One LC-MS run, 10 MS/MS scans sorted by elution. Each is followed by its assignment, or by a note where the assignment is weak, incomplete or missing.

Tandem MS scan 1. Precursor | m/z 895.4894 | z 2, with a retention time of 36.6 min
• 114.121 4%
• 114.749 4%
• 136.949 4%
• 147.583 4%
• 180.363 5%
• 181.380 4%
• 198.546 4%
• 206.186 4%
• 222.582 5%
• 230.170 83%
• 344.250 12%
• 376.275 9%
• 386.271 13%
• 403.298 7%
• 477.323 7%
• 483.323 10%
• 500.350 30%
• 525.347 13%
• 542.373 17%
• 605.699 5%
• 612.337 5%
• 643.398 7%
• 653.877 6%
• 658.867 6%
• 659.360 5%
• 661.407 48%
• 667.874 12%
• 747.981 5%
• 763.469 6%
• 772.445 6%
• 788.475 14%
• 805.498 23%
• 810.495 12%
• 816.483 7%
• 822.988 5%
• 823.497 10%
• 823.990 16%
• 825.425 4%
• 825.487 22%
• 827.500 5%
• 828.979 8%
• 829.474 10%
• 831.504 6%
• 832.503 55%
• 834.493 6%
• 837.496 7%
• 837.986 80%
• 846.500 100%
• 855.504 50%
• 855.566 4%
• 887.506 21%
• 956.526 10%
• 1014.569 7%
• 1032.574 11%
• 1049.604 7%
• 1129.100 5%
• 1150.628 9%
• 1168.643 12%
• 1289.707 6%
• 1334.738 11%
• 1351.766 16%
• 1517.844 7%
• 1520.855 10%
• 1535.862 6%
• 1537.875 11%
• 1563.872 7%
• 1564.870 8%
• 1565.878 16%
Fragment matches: 376.275 = y1+ +K[+229.1629], 477.323 = y2+ +T, 661.407 = y4+ +PS, 887.506 = y6+ +PE, 386.271 = b1+ +[+229.1629]-R, 542.373 = b2+ +R, 643.398 = y4-H2O+, 772.445 = y5-H2O+, 956.526 = y7-H3PO4+, 1150.628 = y9-H3PO4+, 525.347 = b2-NH3+, 805.498 = b5-H3PO4+, 658.867 = b10-H3PO4++, 846.500 = p-H3PO4++, 230.170 = intact tag
Interpretation: [+229.1629]-RRPPS[+79.9663]PEPSTK[+229.1629]
Estimated confidence: 85%
Not ruled out: [+229.1629]-RRPPSPEPS[+79.9663]TK[+229.1629] 10%
Localization is not certain.
Modifications: a TMT 6/10/11-plex tag on the N-terminus, phosphorylation on S5 and a TMT 6/10/11-plex tag on K11
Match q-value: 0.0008
Protein: Spectrin beta chain, non-erythrocytic 1 (SPTBN1, Q01082)
Protein's organism: Homo sapiens

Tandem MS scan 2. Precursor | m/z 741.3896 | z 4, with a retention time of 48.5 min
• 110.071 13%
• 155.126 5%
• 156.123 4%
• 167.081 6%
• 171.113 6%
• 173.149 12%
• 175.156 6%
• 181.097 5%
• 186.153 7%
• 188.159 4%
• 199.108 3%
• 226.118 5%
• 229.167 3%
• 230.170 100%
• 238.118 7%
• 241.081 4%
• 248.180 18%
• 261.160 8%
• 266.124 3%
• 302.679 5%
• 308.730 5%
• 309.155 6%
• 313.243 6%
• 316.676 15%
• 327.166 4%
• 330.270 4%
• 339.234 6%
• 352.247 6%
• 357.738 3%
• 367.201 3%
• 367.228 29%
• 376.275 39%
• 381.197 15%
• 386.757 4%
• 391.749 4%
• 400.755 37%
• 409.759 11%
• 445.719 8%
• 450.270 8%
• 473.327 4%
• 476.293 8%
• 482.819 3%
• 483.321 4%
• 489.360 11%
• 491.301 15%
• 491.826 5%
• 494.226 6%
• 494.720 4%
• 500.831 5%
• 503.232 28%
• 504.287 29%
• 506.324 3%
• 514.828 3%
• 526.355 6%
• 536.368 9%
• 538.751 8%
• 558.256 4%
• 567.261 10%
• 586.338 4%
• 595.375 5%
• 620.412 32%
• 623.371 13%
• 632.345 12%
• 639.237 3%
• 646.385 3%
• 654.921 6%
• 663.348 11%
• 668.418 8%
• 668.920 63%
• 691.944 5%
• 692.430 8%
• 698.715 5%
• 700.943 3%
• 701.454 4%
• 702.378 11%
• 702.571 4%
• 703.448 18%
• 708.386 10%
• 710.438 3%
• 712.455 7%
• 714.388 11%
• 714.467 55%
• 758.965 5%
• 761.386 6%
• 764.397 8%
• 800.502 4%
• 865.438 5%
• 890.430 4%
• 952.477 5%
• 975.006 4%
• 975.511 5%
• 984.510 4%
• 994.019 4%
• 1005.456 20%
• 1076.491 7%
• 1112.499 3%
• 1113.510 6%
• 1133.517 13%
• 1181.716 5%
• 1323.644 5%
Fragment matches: 376.275 = y1+ +K[+229.1629], 489.360 = y2+ +L, 714.467 = y4+ +PQ, 357.738 = y4++, 536.368 = y5++ +K[+229.1629], 620.412 = y7++ +PA, 367.228 = b1+ +[+229.1629]-H, 504.287 = b2+ +H, 632.345 = b3+ +Q, 316.676 = b3++, 761.386 = b4+ +E, 381.197 = b4++, 890.430 = b5+ +E, 445.719 = b5++, 1005.456 = b6+ +D, 503.232 = b6++, 1076.491 = b7+ +A, 538.751 = b7++, 1133.517 = b8+ +G, 567.261 = b8++, 654.921 = y8-H3PO4++, 703.448 = y9-H3PO4++, 494.226 = b6-H2O++, 494.720 = b6-NH3++, 558.256 = b8-H2O++, 339.234 = a1+, 476.293 = a2+, 171.113 = int. PT-CO, 181.097 = int. PT-H2O, 199.108 = int. PT, 226.118 = int. QP, 266.124 = int. HQ, 309.155 = int. PTQ-H2O, 327.166 = int. PTQ, 526.355 = int. PAK[+229.1629], 110.071 = Imm-H, 230.170 = intact tag
Interpretation: [+229.1629]-HHQEEDAGPTQPS[+79.9663]PAK[+229.1629]PQLK[+229.1629]
Estimated confidence: 95%
Modifications: a TMT 6/10/11-plex tag on the N-terminus, phosphorylation on S13, a TMT 6/10/11-plex tag on K16 and a TMT 6/10/11-plex tag on K20
Protein: INO80 complex subunit B (INO80B, Q9C086)
Protein's organism: Homo sapiens

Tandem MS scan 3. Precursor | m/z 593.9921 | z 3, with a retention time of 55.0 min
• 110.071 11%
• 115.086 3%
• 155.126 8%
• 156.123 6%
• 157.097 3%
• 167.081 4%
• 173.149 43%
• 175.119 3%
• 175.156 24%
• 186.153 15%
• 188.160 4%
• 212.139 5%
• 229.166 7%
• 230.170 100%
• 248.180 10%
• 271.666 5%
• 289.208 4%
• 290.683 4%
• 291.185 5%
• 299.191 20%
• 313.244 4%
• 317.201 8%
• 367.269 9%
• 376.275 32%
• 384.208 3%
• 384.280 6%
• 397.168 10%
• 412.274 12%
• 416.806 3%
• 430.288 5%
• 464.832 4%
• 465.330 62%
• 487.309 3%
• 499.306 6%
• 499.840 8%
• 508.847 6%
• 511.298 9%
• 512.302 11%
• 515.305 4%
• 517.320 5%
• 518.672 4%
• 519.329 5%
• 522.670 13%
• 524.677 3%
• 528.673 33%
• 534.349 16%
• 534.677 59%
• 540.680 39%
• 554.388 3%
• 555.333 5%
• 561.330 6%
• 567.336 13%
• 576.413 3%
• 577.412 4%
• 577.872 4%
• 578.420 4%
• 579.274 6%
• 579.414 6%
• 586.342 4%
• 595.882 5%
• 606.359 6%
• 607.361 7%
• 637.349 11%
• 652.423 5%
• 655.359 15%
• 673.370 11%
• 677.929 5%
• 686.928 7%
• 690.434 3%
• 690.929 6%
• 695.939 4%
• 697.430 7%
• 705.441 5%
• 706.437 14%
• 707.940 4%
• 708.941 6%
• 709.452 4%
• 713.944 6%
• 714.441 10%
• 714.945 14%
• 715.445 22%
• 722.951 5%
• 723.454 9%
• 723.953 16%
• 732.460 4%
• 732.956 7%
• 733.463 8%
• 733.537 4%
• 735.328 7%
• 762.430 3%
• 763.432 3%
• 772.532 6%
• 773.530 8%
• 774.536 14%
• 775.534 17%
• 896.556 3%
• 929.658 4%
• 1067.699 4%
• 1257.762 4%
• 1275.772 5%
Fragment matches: 376.275 = y1+ +K[+229.1629], 733.537 = y2+ +K[+229.1629], 367.269 = y2++, 416.806 = y3++ +V, 929.658 = y4+ +P, 465.330 = y4++, 317.201 = b1+ +[+229.1629]-S, 430.288 = b2+ +L, 517.320 = b3+ +S, 499.840 = y5-H3PO4++, 412.274 = b2-H2O+, 499.306 = b3-H2O+, 586.342 = b4-H3PO4+, 289.208 = a1+, 561.330 = p-H3PO4+++, 230.170 = intact tag
Interpretation: [+229.1629]-SLSS[+79.9663]S[+79.9663]PVK[+229.1629]K[+229.1629]
Estimated confidence: 70%
Not ruled out: [+229.1629]-SLS[+79.9663]SS[+79.9663]PVK[+229.1629]K[+229.1629] 15%; [+229.1629]-S[+79.9663]LSSS[+79.9663]PVK[+229.1629]K[+229.1629] 10%
Localization is not certain.
Protein: Cdc42 effector protein 4 (CDC42EP4, Q9H3Q1)
Protein's organism: Homo sapiens

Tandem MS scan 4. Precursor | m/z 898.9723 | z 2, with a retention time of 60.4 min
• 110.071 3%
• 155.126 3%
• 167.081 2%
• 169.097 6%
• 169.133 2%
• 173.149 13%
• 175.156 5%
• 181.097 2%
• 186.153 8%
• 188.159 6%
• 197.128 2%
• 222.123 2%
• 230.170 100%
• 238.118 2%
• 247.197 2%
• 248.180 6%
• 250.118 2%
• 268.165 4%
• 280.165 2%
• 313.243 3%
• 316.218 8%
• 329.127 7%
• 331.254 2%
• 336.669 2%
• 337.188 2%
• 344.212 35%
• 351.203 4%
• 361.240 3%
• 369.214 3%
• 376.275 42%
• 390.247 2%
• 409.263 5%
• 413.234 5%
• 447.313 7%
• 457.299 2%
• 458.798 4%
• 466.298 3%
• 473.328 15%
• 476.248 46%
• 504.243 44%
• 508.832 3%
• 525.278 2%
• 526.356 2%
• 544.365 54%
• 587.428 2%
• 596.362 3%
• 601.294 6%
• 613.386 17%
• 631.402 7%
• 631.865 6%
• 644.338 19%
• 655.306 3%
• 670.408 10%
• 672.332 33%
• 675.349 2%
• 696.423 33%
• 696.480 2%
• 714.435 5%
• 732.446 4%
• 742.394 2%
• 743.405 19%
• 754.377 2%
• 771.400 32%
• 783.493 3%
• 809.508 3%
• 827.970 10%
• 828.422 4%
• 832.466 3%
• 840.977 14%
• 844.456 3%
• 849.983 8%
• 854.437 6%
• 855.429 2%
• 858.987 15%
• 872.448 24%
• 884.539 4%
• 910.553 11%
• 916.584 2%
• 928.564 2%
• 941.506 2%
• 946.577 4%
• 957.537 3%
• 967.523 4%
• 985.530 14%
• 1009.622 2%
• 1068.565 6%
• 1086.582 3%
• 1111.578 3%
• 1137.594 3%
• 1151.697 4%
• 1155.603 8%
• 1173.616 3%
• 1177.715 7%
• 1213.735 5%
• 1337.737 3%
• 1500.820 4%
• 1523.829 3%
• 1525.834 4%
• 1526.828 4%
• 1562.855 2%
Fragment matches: 376.275 = y1+ +K[+229.1629], 447.313 = y2+ +A, 544.365 = y3+ +P, 344.212 = b1+ +[+229.1629]-N, 504.243 = b2+ +C[+57.0215], 601.294 = b3+ +P, 672.332 = b4+ +A, 771.400 = b5+ +V, 872.448 = b6+ +T, 985.530 = b7+ +L, 1086.582 = b8+ +T, 526.356 = y3-H2O+, 613.386 = y4-H3PO4+, 714.435 = y5-H3PO4+, 928.564 = y7-H3PO4+, 655.306 = b4-NH3+, 754.377 = b5-NH3+, 854.437 = b6-H2O+, 855.429 = b6-NH3+, 967.523 = b7-H2O+, 1068.565 = b8-H2O+, 1155.603 = b9-H3PO4+, 316.218 = a1+, 476.248 = a2+, 644.338 = a4+, 743.405 = a5+, 844.456 = a6+, 957.537 = a7+, 849.983 = p-H3PO4++, 169.097 = int. PA, 268.165 = int. PAV, 329.127 = int. C[+57.0215]PA, 369.214 = int. PAVT, 230.170 = intact tag
Interpretation: [+229.1629]-NC[+57.0215]PAVTLTS[+79.9663]PAK[+229.1629]
Estimated confidence: 95%
Not ruled out: [+229.1629]-NC[+57.0215]PAVTLT[+79.9663]SPAK[+229.1629] 5%
Localization is not certain.
Modifications: a TMT 6/10/11-plex tag on the N-terminus, carbamidomethylation on C2, phosphorylation on S9 and a TMT 6/10/11-plex tag on K12
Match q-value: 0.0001
Protein: Transcription factor 20 (TCF20, Q9UGU0)
Protein's organism: Homo sapiens

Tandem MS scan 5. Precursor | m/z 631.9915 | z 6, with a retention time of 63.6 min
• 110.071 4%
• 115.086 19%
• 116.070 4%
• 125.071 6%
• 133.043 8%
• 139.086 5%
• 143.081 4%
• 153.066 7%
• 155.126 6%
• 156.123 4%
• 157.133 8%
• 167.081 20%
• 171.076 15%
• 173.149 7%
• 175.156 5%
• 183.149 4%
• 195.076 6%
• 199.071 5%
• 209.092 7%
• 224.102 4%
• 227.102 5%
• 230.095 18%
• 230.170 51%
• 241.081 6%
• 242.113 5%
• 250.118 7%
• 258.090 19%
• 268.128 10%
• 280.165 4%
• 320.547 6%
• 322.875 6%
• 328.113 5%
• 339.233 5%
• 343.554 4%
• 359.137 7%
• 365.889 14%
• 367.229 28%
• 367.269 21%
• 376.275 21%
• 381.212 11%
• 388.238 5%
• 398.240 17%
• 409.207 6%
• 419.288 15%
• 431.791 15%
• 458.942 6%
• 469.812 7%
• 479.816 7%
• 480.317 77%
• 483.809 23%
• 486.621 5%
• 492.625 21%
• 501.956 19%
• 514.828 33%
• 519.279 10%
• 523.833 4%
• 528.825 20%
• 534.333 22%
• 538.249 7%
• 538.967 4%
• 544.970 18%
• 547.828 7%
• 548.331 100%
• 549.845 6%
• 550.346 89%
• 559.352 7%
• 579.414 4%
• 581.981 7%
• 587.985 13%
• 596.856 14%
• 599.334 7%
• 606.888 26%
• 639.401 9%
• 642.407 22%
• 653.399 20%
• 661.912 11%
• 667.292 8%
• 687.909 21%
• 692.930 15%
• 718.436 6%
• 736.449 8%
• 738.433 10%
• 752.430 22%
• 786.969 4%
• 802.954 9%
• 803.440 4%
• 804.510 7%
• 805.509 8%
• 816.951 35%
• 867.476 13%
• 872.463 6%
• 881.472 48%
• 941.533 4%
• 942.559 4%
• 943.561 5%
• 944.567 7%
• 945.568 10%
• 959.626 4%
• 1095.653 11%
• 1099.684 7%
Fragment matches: 376.275 = y1+ +K[+229.1629], 367.269 = y2++ +K[+229.1629], 431.791 = y3++ +E, 959.626 = y4+ +P, 320.547 = y4+++, 599.334 = y6++ +AS[+79.9663], 367.229 = b1+ +[+229.1629]-H, 480.317 = b2+ +I, 419.288 = b3++ +K[+229.1629], 483.809 = b4++ +E, 322.875 = b4+++, 1095.653 = b5+ +E, 548.331 = b5++, 365.889 = b5+++, 596.856 = b6++ +P, 398.240 = b6+++, 653.399 = b7++ +L, 514.828 = y5-H3PO4++, 1099.684 = y6-H3PO4+, 550.346 = y6-H3PO4++, 606.888 = y7-H3PO4++, 642.407 = y8-H3PO4++, 692.930 = y9-H3PO4++, 736.449 = y10-H3PO4++, 786.969 = y11-H3PO4++, 687.909 = b8-H3PO4++, 752.430 = b9-H3PO4++, 816.951 = b10-H3PO4++, 881.472 = b11-H3PO4++, 339.233 = a1+, 209.092 = int. EP-H2O, 227.102 = int. EP, 230.095 = int. PC[+57.0215]-CO, 258.090 = int. PC[+57.0215], 359.137 = int. PC[+57.0215]T, 110.071 = Imm-H, 133.043 = Imm-C(cam), 230.170 = intact tag
Interpretation: [+229.1629]-HIK[+229.1629]EEPLS[+79.9663]EEEPC[+57.0215]TSTAIAS[+79.9663]PEK[+229.1629]K[+229.1629]
Estimated confidence: 99%
Modifications: a TMT 6/10/11-plex tag on the N-terminus, a TMT 6/10/11-plex tag on K3, phosphorylation on S8, carbamidomethylation on C13, phosphorylation on S20, a TMT 6/10/11-plex tag on K23 and a TMT 6/10/11-plex tag on K24
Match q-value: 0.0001
Protein: Nucleolar protein 58 (NOP58, Q9Y2X3)
Protein's organism: Homo sapiens

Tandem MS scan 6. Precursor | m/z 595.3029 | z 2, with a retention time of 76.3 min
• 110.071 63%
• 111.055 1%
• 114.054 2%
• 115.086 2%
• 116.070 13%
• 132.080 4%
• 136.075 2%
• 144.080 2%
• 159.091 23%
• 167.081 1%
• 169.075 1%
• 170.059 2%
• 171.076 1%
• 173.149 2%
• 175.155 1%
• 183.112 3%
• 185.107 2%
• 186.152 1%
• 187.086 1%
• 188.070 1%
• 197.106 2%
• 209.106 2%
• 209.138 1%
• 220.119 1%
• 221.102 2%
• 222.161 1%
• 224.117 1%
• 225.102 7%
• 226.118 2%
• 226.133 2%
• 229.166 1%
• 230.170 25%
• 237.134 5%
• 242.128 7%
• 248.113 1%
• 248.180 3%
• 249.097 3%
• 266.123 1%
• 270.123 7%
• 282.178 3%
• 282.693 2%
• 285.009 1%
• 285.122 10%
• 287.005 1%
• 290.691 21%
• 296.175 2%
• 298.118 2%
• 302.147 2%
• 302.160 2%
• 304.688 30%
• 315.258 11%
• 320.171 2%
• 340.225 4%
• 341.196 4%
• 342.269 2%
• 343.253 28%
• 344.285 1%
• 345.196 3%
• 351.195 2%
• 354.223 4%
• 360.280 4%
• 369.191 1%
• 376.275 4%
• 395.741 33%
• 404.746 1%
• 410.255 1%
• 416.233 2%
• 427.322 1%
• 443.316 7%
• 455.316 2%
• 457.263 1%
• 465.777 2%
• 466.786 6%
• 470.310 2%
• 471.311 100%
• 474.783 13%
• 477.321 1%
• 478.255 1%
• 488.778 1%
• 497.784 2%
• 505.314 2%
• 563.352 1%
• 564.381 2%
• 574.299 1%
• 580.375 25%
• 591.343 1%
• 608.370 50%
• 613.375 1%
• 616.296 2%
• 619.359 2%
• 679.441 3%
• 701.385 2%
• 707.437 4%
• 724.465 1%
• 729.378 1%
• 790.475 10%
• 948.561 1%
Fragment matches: 116.070 = y1+ +P, 302.147 = y2+ +W, 343.253 = b1+ +[+229.1629]-I, 471.311 = b2+ +Q, 608.370 = b3+ +H, 707.437 = b4+ +V, 354.223 = b4++, 591.343 = b3-NH3+, 790.475 = b5-H3PO4+, 395.741 = b5-H3PO4++, 488.778 = b6-H3PO4++, 315.258 = a1+, 443.316 = a2+, 580.375 = a3+, 679.441 = a4+, 209.138 = int. HV-CO, 237.134 = int. HV, 266.123 = int. QH, 110.071 = Imm-H, 159.091 = Imm-W, 230.170 = intact tag
Interpretation: [+229.1629]-IQHVT[+79.9663]WP
Estimated confidence: 99%
Modifications: a TMT 6/10/11-plex tag on the N-terminus and phosphorylation on T5
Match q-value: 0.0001
Protein: Ashwin (C2orf49, Q9BVC5)
Protein's organism: Homo sapiens

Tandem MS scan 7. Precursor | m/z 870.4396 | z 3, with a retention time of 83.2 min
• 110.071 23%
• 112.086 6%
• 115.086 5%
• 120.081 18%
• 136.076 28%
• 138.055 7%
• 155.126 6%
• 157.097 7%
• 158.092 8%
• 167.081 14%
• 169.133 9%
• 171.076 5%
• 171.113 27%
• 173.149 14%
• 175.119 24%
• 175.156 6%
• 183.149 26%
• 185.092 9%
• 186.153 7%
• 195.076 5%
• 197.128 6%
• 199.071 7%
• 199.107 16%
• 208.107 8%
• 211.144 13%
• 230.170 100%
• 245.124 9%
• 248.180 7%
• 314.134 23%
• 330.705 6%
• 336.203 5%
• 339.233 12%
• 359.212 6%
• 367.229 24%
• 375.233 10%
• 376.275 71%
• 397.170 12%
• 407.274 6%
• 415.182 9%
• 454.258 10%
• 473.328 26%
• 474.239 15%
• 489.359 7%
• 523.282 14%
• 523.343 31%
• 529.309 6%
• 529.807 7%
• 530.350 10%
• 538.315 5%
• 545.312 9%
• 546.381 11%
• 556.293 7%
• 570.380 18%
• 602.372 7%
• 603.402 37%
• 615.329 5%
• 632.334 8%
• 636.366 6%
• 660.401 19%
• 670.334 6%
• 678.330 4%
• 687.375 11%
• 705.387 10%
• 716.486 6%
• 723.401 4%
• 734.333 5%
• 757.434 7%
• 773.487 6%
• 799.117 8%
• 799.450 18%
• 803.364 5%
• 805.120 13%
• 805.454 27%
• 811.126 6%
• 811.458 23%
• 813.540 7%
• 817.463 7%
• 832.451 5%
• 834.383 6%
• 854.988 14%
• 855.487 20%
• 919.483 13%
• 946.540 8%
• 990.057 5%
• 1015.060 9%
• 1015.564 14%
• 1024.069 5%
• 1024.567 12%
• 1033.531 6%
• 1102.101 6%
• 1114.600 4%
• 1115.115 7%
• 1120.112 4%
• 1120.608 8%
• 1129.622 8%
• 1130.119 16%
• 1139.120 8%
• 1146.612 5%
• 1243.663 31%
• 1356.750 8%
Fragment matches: 175.119 = y1+ +R, 375.233 = y3+ +LS, 632.334 = y6+ +GAE, 832.451 = y8+ +SL, 919.483 = y9+ +S, 1033.531 = y10+ +N, 1146.612 = y11+ +L, 1243.663 = y12+ +P, 1356.750 = y13+ +L, 854.988 = y16++ +PVR, 367.229 = b1+ +[+229.1629]-H, 454.258 = b2+ +S, 158.092 = y1-NH3+, 245.124 = y2-NH3+, 523.282 = b3-H3PO4+, 636.366 = b4-H3PO4+, 803.364 = b5-H3PO4+, 339.233 = a1+, 110.071 = Imm-H, 112.086 = Imm-R-NH3, 230.170 = intact tag, 855.487 = y16++ isotope
Interpretation: [+229.1629]-HSS[+79.9663]IS[+79.9663]PVRLPLNSSLGAELSR
Estimated confidence: 90%
Not ruled out: [+229.1629]-HS[+79.9663]SIS[+79.9663]PVRLPLNSSLGAELSR 10%
Localization is not certain.
Modifications: a TMT 6/10/11-plex tag on the N-terminus, phosphorylation on S3 and phosphorylation on S5
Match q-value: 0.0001
Protein: Cyclin-dependent kinase 12 (CDK12, Q9NYV4)
Protein's organism: Homo sapiens

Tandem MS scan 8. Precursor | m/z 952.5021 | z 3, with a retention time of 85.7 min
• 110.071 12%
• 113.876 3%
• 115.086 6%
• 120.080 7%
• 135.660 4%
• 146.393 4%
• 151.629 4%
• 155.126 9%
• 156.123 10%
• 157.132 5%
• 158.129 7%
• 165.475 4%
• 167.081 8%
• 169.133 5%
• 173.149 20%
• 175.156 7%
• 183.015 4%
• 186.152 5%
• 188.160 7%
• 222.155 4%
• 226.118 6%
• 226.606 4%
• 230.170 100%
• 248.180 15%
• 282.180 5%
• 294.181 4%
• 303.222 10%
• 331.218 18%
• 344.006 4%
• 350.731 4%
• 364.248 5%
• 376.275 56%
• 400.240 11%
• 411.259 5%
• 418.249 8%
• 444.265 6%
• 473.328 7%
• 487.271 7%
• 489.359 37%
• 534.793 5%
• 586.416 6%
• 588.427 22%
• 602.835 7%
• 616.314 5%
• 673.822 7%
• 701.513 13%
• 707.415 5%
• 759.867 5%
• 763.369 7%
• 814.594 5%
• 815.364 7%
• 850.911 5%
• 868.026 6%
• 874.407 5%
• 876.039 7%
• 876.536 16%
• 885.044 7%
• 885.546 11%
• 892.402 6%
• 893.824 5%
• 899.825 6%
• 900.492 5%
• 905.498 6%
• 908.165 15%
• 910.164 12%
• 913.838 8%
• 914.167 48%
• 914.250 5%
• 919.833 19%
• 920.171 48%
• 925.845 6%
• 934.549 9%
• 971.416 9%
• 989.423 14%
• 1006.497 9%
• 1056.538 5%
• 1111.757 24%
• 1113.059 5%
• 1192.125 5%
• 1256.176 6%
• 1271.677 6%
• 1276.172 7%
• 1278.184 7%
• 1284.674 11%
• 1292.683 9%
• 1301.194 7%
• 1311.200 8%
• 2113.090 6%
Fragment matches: 376.275 = y1+ +K[+229.1629], 489.359 = y2+ +L, 588.427 = y3+ +V, 701.513 = y4+ +L, 814.594 = y5+ +L, 1111.757 = y8+ +PSL, 331.218 = b1+ +[+229.1629]-T, 418.249 = b2+ +S, 763.369 = b5+ +SEE, 892.402 = b6+ +E, 876.039 = y13-H3PO4++, 400.240 = b2-H2O+, 487.271 = b3-H2O+, 616.314 = b4-H2O+, 989.423 = b7-H2O+, 303.222 = a1+, 919.833 = p-H3PO4+++, 411.259 = int. PSLL, 230.170 = intact tag, 920.171 = p-H3PO4+++ isotope
Interpretation: [+229.1629]-TSSEEEDS[+79.9663]RREEPSLLLVLK[+229.1629]
Estimated confidence: 75%
Not ruled out: [+229.1629]-TSS[+79.9663]EEEDSRREEPSLLLVLK[+229.1629] 20%
Localization is not certain.
Protein: Inositol hexakisphosphate and diphosphoinositol-pentakisphosphate kinase 2 (PPIP5K2, O43314)
Protein's organism: Homo sapiens

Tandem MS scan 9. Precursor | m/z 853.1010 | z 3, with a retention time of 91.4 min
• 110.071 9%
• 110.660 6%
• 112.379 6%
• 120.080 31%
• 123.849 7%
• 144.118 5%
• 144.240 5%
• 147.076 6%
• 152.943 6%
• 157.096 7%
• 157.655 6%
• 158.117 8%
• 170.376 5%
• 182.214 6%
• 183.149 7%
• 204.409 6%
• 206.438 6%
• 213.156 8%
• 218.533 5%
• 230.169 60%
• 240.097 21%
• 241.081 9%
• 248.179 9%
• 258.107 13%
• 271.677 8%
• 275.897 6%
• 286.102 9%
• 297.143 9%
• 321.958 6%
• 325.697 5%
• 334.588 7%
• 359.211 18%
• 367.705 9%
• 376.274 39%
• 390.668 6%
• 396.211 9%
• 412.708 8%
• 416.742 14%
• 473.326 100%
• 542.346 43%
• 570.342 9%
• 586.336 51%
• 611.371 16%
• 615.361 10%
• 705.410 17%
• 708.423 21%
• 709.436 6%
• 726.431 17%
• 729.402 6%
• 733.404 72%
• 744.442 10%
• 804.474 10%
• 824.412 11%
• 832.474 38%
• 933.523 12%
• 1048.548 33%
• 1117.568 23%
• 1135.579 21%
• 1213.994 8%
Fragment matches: 376.274 = y1+ +K[+229.1629], 473.326 = y2+ +P, 824.412 = y5+ +PSS[+79.9663], 412.708 = y5++, 359.211 = b1+ +[+229.1629]-E, 586.336 = b3+ +LN, 733.404 = b4+ +F, 832.474 = b5+ +V, 933.523 = b6+ +T, 1048.548 = b7+ +D, 1135.579 = b8+ +S, 542.346 = y3-H3PO4+, 271.677 = y3-H3PO4++, 726.431 = y5-H3PO4+, 1117.568 = b8-H2O+, 705.410 = a4+, 804.474 = a5+, 240.097 = int. EQ-H2O, 258.107 = int. EQ, 120.080 = Imm-F, 230.169 = intact tag
Interpretation: [+229.1629]-ELNFVTDSVEQELPSS[+79.9663]PK[+229.1629]
Estimated confidence: 99%
Modifications: a TMT 6/10/11-plex tag on the N-terminus, phosphorylation on S16 and a TMT 6/10/11-plex tag on K18
Protein: Centrosomal protein of 76 kDa (CEP76, Q8TAP6)
Protein's organism: Homo sapiens

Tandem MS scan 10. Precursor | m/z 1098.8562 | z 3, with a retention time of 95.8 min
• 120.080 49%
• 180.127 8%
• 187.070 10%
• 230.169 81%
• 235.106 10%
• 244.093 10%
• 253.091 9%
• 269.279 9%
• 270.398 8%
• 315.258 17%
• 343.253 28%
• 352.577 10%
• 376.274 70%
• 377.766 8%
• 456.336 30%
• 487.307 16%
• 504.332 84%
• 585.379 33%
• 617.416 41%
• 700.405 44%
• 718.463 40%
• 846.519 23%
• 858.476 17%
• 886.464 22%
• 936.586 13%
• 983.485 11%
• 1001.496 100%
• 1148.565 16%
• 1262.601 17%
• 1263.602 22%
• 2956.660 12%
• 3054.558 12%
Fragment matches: 376.274 = y1+ +K[+229.1629], 504.332 = y2+ +Q, 617.416 = y3+ +I, 718.463 = y4+ +T, 846.519 = y5+ +Q, 343.253 = b1+ +[+229.1629]-L, 456.336 = b2+ +L, 585.379 = b3+ +E, 700.405 = b4+ +D, 886.464 = b6+ +GE, 1001.496 = b7+ +D, 1148.565 = b8+ +F, 1262.601 = b9+ +N, 180.127 = y1-NH3++, 487.307 = y2-NH3+, 983.485 = b7-H2O+, 315.258 = a1+, 858.476 = a6+, 187.070 = int. GE, 244.093 = int. GDA, 120.080 = Imm-F, 230.169 = intact tag, 1263.602 = b9+ isotope
Interpretation: [+229.1629]-LLEDGEDFNLGDALDS[+79.9663]SNSM[+15.9949]QTIQK[+229.1629]
Estimated confidence: 35%
Not ruled out: [+229.1629]-LLEDGEDFNLGDALDSS[+79.9663]NSM[+15.9949]QTIQK[+229.1629] 30%; [+229.1629]-LLEDGEDFNLGDALDSSNS[+79.9663]M[+15.9949]QTIQK[+229.1629] 30%
Localization is not certain.
Protein: Keratin, type I cytoskeletal 18 (KRT18, P05783)
Protein's organism: Homo sapiens

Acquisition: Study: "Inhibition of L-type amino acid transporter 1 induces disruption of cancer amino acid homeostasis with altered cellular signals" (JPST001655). Taxonomy: Homo sapiens. Recorded for this sample: material: biliary tract cancer cells; strain: KKU-100; time: 15 min; extract: Fe(III)-IMAC phosphopeptide enrichment. Proteins were proteolysed with trypsin. Mass spectrometer used: Q Exactive.